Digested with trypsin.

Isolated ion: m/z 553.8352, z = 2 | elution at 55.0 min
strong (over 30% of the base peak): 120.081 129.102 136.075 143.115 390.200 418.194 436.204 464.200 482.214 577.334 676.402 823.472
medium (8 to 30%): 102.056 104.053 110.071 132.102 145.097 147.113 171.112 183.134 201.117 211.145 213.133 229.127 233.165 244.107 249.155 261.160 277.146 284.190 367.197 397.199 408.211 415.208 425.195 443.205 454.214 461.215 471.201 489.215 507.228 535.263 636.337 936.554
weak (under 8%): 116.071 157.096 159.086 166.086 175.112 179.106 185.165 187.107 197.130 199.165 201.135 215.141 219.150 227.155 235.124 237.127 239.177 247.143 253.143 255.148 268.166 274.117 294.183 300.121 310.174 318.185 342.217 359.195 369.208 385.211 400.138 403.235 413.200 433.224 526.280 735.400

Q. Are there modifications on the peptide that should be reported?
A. No modifications to list.

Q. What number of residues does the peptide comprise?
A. Residues: 10.

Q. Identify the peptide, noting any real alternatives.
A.
  GIIFVPLGYK | very strong

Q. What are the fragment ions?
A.
120.081	imm(F)
129.102	y1-H2O
136.075	imm(Y)
147.113	y1
171.112	b2
268.166	PLG internal
310.174	y2
367.197	y3
577.334	y5
676.402	y6
823.472	y7
936.554	y8